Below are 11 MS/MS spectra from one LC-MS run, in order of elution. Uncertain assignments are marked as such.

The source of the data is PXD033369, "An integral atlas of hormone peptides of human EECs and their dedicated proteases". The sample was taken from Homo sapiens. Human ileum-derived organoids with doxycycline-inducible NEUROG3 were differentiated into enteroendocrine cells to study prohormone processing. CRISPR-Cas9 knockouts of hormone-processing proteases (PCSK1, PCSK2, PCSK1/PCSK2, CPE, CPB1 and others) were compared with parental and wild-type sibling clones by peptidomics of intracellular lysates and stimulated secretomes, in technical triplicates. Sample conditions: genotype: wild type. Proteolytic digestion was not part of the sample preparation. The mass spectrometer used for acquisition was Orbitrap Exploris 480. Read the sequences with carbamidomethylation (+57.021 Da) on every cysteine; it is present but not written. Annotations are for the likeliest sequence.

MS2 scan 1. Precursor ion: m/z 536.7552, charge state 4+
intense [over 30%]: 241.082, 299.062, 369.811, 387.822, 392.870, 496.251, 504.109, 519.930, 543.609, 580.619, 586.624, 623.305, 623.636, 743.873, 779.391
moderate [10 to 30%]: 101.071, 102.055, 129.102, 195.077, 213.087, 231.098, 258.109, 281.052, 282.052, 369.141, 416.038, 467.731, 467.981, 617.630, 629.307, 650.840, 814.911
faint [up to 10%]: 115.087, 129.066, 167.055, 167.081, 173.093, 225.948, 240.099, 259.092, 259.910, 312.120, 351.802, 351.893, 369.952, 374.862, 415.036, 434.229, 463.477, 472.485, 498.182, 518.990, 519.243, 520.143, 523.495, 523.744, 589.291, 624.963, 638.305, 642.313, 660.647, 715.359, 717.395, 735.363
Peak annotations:
| m/z | ion |
|---|---|
| 543.609 | y15^3+ |
| 519.930 | y14^3+ |
| 743.873 | y13^2+ |
| 241.082 | b2-H2O |
| 496.251 | y13^3+ |
| 586.624 | y16^3+ |
| 779.391 | y14^2+ |
| 369.141 | b3-H2O |
| 101.071 | imm Q |
| 650.840 | y11^2+ |
| 102.055 | a1 |
| 814.911 | y15^2+ |
| 231.098 | a2 |
| 258.109 | int(AGE) |
| 629.307 | y17^3+ |
| 715.359 | y12^2+ |
| 735.363 | y13-NH3^2+ |
| 240.099 | int(AGE-H2O) |
| 589.291 | y5 |
| 519.243 | b14^3+ |
| 259.092 | b2 |
| 498.182 | b4-H2O |
| 717.395 | y6 |
| 434.229 | y11^3+ |
Best match: EEQEAAGEGRNQQKLRGED
How sure: high, 99%
Organism: Homo sapiens

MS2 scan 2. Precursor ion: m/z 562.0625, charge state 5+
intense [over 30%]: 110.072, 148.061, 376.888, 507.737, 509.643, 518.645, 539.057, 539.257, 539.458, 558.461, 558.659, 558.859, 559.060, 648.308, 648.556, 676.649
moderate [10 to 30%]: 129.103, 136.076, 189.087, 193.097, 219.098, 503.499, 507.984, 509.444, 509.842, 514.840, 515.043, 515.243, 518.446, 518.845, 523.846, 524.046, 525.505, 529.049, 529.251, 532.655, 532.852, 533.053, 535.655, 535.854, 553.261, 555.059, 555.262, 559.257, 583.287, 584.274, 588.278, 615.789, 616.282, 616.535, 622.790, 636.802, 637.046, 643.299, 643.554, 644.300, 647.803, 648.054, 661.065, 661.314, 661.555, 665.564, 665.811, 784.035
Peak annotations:
| m/z | ion |
|---|---|
| 558.659 | prec-NH3^5+ |
| 539.257 | y22^5+ isotope |
| 558.859 | prec-NH3^5+ isotope |
| 558.461 | prec-H2O^5+ |
| 148.061 | y1 |
| 539.458 | y22^5+ 2nd isotope |
| 539.057 | y22^5+ |
| 110.072 | imm H |
| 559.060 | prec-NH3^5+ 2nd isotope |
| 518.845 | y21^5+ |
| 136.076 | imm Y |
| 559.257 | prec-NH3^5+ 3rd isotope |
| 189.087 | a2 |
| 583.287 | b14^3+ |
| 219.098 | y2 |
| 784.035 | b19^3+ |
Best match: DTKENREEARFQDKQYSSHHTAE
How sure: low, 60%

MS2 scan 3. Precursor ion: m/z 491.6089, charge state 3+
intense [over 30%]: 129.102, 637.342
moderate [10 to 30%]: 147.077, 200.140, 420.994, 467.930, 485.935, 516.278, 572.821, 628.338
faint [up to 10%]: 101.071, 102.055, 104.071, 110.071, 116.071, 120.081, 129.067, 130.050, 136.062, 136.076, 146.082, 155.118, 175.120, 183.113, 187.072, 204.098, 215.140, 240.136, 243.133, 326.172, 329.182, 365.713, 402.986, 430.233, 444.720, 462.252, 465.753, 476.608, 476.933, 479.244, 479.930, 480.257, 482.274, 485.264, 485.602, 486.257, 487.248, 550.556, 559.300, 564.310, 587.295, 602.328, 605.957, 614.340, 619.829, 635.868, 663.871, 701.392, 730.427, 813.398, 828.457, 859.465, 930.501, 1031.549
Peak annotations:
| m/z | ion |
|---|---|
| 637.342 | y11^2+ |
| 467.930 | y12^3+ |
| 628.338 | y11-H2O^2+ |
| 572.821 | y10^2+ |
| 485.935 | prec-NH3^3+ |
| 516.278 | y9^2+ |
| 200.140 | b2 |
| 147.077 | y1 |
| 130.050 | y1-NH3 |
| 102.055 | imm E |
| 663.871 | b12^2+ |
| 701.392 | y12^2+ |
| 215.140 | int(LT) |
| 730.427 | y6 |
| 365.713 | y6^2+ |
| 1031.549 | y9 |
| 859.465 | y7 |
| 204.098 | y2 |
| 930.501 | y8 |
| 329.182 | b3 |
| 485.602 | prec-H2O^3+ |
| 564.310 | y10-NH3^2+ |
| 187.072 | y2-NH3 |
| 101.071 | imm Q |
| 602.328 | y5 |
| 183.113 | b2-NH3 |
| 465.753 | y8^2+ |
| 243.133 | int(EL) |
| 129.067 | y1-H2O |
| 430.233 | y7^2+ |
Best match: AKELTAEKRLEGQ
How sure: high, 99%
Organism: Homo sapiens

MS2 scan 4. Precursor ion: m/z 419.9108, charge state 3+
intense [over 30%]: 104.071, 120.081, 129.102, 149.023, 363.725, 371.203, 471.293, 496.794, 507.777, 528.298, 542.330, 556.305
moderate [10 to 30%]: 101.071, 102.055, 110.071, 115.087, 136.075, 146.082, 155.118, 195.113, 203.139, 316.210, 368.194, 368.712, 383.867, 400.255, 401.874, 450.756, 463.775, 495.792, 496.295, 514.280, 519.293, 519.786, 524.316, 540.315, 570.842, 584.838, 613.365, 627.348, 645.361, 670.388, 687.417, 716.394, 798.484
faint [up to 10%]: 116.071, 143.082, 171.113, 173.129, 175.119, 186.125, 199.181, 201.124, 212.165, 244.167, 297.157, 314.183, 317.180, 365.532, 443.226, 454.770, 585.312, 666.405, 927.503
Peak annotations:
| m/z | ion |
|---|---|
| 528.298 | b11^2+ |
| 471.293 | b5 |
| 542.330 | b6 |
| 556.305 | y12-H2O^2+ |
| 101.071 | imm Q |
| 645.361 | y6 |
| 102.055 | imm E |
| 400.255 | b4 |
| 463.775 | b10^2+ |
| 670.388 | b8 |
| 798.484 | b9 |
| 519.786 | b11-NH3^2+ |
| 519.293 | b11-H2O^2+ |
| 627.348 | y6-H2O |
| 613.365 | b7 |
| 584.838 | b12^2+ |
| 716.394 | y7 |
| 203.139 | y2 |
| 524.316 | b6-H2O |
| 454.770 | b10-H2O^2+ |
| 443.226 | int(GKQE) |
| 314.183 | int(GKQ) |
Best match: KSLAAAAGKQELA
How sure: high, 99%
Organism: Homo sapiens

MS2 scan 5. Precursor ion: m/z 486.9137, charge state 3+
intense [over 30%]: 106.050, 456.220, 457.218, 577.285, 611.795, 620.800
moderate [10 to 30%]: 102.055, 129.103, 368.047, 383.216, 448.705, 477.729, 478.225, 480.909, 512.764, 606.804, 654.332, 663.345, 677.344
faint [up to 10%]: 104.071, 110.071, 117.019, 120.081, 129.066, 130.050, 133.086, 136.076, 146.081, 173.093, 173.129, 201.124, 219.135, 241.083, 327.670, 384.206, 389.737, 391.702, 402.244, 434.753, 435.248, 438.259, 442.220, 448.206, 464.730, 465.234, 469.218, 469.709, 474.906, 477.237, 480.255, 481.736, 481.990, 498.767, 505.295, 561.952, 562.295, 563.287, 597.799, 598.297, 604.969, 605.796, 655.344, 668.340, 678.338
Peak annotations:
| m/z | ion |
|---|---|
| 620.800 | b10^2+ |
| 611.795 | b10-H2O^2+ |
| 577.285 | b9^2+ |
| 106.050 | y1 |
| 456.220 | b7^2+ |
| 512.764 | b8^2+ |
| 102.055 | imm E |
| 654.332 | b5 |
| 480.909 | prec-H2O^3+ |
| 201.124 | y2-H2O |
| 668.340 | b11-H2O^2+ |
| 327.670 | b5^2+ |
| 219.135 | y2 |
| 391.702 | b6^2+ |
Best match: RRPEDQELESLS
How sure: high, 99%
Organism: Homo sapiens

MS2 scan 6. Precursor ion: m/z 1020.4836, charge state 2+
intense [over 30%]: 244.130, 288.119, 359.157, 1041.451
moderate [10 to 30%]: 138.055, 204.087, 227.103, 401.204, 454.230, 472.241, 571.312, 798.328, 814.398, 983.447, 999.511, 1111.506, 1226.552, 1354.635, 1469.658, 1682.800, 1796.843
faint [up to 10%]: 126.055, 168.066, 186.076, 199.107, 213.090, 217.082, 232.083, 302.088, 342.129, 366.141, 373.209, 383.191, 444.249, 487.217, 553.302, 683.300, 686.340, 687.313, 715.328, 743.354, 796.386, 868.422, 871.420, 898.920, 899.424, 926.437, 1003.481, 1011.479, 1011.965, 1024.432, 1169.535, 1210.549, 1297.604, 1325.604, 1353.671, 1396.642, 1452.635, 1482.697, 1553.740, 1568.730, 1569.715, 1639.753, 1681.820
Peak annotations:
| m/z | ion |
|---|---|
| 244.130 | y2 |
| 1041.451 | y10 |
| 288.119 | b3 |
| 359.157 | y3 |
| 472.241 | b5 |
| 1226.552 | y12 |
| 798.328 | y7-H2O |
| 1796.843 | b19 |
| 1469.658 | y15 |
| 999.511 | b11 |
| 1354.635 | y14 |
| 571.312 | b6 |
| 401.204 | b4 |
| 814.398 | b9 |
| 454.230 | b5-H2O |
| 1681.820 | b18 |
| 1568.730 | y16 |
| 217.082 | b2 |
| 1553.740 | b17 |
| 686.340 | b7 |
| 899.424 | b19^2+ isotope |
| 1024.432 | y10-NH3 |
| 1482.697 | b16 |
| 871.420 | b10 |
| 1639.753 | y17 |
| 487.217 | y4 |
| 1011.965 | prec-NH3^2+ |
| 1011.479 | prec-H2O^2+ |
| 553.302 | b6-H2O |
| 1452.635 | y15-NH3 |
| 373.209 | a4 |
| 868.422 | y18-NH3^2+ |
| 1353.671 | b15 |
| 796.386 | b9-H2O |
| 898.920 | b19^2+ |
| 213.090 | int(DP) |
| 383.191 | b4-H2O |
| 1169.535 | y11 |
| 743.354 | b8 |
| 444.249 | a5 |
| 1297.604 | y13 |
Best match: SEALAVDGAGKPGAEEAQDPE-[Amidated]
How sure: high, 99%
Organism: Homo sapiens

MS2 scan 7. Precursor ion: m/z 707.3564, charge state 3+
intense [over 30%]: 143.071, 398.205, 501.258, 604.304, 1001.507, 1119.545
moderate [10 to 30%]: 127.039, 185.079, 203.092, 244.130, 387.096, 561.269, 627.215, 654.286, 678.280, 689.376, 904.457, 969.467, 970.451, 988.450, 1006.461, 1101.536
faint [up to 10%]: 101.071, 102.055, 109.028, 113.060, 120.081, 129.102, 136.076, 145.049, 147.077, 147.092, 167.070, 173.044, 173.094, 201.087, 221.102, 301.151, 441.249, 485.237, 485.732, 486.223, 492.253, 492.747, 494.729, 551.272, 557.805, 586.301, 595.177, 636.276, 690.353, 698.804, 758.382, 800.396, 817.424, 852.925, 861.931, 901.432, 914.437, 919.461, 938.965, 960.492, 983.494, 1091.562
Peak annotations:
| m/z | ion |
|---|---|
| 501.258 | y9^2+ |
| 1001.507 | y9 |
| 398.205 | y4 |
| 1119.545 | b11 |
| 988.450 | b10-H2O |
| 244.130 | y2 |
| 1101.536 | b11-H2O |
| 1006.461 | b10 |
| 904.457 | y8 |
| 561.269 | y5 |
| 654.286 | b6 |
| 817.424 | y7 |
| 492.747 | y9-NH3^2+ |
| 636.276 | b6-H2O |
| 173.094 | a2 |
| 492.253 | y9-H2O^2+ |
| 938.965 | b18^2+ |
| 960.492 | y18^2+ |
| 441.249 | int(PSQK) |
| 494.729 | b10-H2O^2+ |
| 101.071 | imm Q |
| 201.087 | b2 |
| 861.931 | b16^2+ |
| 147.077 | y1 |
| 102.055 | a1 |
| 551.272 | b11-H2O^2+ |
| 301.151 | y3 |
| 983.494 | y9-H2O |
| 557.805 | y10^2+ |
| 136.076 | imm Y |
| 800.396 | y7-NH3 |
Best match: EATNTHPPASLPSQKYPGPQ
How sure: high, 99%
Organism: Homo sapiens

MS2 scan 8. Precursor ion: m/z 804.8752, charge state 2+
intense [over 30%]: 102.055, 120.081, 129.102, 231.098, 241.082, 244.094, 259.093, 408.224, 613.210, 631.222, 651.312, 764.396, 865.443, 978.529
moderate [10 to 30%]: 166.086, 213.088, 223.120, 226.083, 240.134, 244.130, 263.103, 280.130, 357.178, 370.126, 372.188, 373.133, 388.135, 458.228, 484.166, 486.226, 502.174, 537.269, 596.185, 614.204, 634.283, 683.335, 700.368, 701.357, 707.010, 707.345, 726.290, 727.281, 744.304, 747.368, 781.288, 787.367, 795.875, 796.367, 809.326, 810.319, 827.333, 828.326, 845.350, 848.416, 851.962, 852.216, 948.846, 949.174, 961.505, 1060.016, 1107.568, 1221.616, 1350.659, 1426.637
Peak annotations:
| m/z | ion |
|---|---|
| 865.443 | y7 |
| 613.210 | b5-H2O |
| 651.312 | y5 |
| 978.529 | y8 |
| 764.396 | y6 |
| 120.081 | imm F |
| 241.082 | b2-H2O |
| 244.094 | int(EN) |
| 102.055 | a1 |
| 259.093 | b2 |
| 408.224 | y3 |
| 231.098 | a2 |
| 631.222 | b5 |
| 537.269 | y4 |
| 1221.616 | y10 |
| 280.130 | y2 |
| 1350.659 | y11 |
| 1107.568 | y9 |
| 484.166 | b4-H2O |
| 848.416 | y7-NH3 |
| 166.086 | y1 |
| 796.367 | prec-NH3^2+ |
| 226.083 | int(EN-H2O) |
| 263.103 | y2-NH3 |
| 372.188 | int(NEK) |
| 726.290 | b6-H2O |
| 634.283 | y5-NH3 |
| 370.126 | b3-H2O |
| 744.304 | b6 |
| 747.368 | y6-NH3 |
| 373.133 | int(EEN) |
| 388.135 | b3 |
| 828.326 | b7-NH3 |
| 458.228 | int(NELT) |
| 502.174 | b4 |
| 795.875 | prec-H2O^2+ |
| 357.178 | int(NEL) |
| 845.350 | b7 |
| 961.505 | y8-NH3 |
| 1426.637 | b12-NH3 |
| 727.281 | b6-NH3 |
Best match: EEENELTLNEKNF
How sure: high, 99%
Organism: Homo sapiens

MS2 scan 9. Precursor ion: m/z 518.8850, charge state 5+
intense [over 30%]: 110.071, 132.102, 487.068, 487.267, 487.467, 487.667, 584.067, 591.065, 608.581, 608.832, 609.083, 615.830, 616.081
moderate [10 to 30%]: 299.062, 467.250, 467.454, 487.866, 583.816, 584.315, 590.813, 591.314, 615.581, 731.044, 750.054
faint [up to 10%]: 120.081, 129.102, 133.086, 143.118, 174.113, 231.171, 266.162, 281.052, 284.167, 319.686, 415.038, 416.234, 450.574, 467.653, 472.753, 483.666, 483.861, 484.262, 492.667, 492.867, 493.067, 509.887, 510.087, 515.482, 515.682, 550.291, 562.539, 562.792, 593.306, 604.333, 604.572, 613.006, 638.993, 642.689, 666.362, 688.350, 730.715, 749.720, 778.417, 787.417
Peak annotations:
| m/z | ion |
|---|---|
| 132.102 | y1 |
| 110.071 | imm H |
| 750.054 | b19^3+ isotope |
| 731.044 | b18^3+ isotope |
| 787.417 | b20^3+ |
| 550.291 | b14^3+ |
| 749.720 | b19^3+ |
| 231.171 | y2 |
| 666.362 | b6 |
| 593.306 | b15^3+ |
| 515.482 | prec-NH3^5+ |
| 266.162 | b2 |
| 638.993 | b16^3+ |
| 730.715 | b18^3+ |
| 450.574 | b11^3+ |
| 120.081 | imm F |
| 515.682 | prec-NH3^5+ isotope |
Best match: HKSEIAHRFKDLGEEHFKGLVL
How sure: fairly high, 90%
Organism: Bos taurus

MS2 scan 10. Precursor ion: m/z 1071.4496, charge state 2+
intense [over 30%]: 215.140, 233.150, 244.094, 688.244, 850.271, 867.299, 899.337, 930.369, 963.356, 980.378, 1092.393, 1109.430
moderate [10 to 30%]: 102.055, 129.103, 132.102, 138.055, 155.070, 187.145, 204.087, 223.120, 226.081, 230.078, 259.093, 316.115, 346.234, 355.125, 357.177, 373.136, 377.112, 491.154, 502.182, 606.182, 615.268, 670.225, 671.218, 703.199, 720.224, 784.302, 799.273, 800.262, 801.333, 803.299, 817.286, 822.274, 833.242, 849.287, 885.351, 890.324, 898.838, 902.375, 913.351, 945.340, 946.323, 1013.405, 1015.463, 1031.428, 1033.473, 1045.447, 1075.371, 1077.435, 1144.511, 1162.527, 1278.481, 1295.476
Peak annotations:
| m/z | ion |
|---|---|
| 233.150 | y2 |
| 867.299 | b7 |
| 850.271 | b7-NH3 |
| 963.356 | b8-NH3 |
| 215.140 | y2-H2O |
| 1109.430 | b9 |
| 980.378 | b8 |
| 1092.393 | b9-NH3 |
| 244.094 | int(EN) |
| 377.112 | b3 |
| 606.182 | b5 |
| 373.136 | int(EEN) |
| 703.199 | b6-NH3 |
| 720.224 | b6 |
| 1033.473 | y9 |
| 491.154 | b4 |
| 102.055 | imm E |
| 346.234 | y3 |
| 355.125 | int(EEN-H2O) |
| 849.287 | b7-H2O |
| 357.177 | int(NEL) |
| 502.182 | int(EEEN) |
| 1162.527 | y10 |
| 1015.463 | y9-H2O |
| 1295.476 | b11 |
| 1144.511 | y10-H2O |
| 259.093 | int(EE) |
| 226.081 | int(EN-H2O) |
| 230.078 | b2 |
| 316.115 | int(EGE) |
| 132.102 | y1 |
| 803.299 | b7-CH4SO |
| 1278.481 | b11-NH3 |
Best match: DNM[Oxidation]NDNFLEGEEENELTL
How sure: high, 99%
Organism: Homo sapiens

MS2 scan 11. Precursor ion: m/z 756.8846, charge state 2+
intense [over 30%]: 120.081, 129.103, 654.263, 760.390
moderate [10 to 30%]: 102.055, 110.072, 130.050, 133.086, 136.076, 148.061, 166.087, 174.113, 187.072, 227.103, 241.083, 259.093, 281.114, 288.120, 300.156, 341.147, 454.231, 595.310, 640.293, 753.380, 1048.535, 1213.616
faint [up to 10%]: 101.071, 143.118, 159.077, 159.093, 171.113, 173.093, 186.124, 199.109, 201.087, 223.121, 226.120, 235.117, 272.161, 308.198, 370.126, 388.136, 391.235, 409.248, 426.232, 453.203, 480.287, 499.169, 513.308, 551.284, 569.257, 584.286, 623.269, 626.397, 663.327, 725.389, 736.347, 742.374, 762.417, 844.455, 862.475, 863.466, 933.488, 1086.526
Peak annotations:
| m/z | ion |
|---|---|
| 760.390 | y7 |
| 120.081 | imm F |
| 102.055 | imm E |
| 595.310 | int(PPLTAD) |
| 281.114 | y2 |
| 187.072 | b2 |
| 753.380 | b7 |
| 166.087 | y1 |
| 454.231 | int(IPEN) |
| 1213.616 | y11 |
| 341.147 | int(PEN) |
| 300.156 | b3 |
| 640.293 | b6 |
| 288.120 | int(TAD) |
| 159.077 | a2 |
| 551.284 | int(PENLP) |
| 736.347 | b7-NH3 |
| 725.389 | a7 |
| 623.269 | b6-NH3 |
| 409.248 | int(PPLT) |
| 453.203 | y4 |
| 480.287 | int(PPLTA) |
| 742.374 | y7-H2O |
| 308.198 | int(LPP) |
| 272.161 | a3 |
Best match: DAIPENLPPLTADF
How sure: high, 99%
Organism: Bos taurus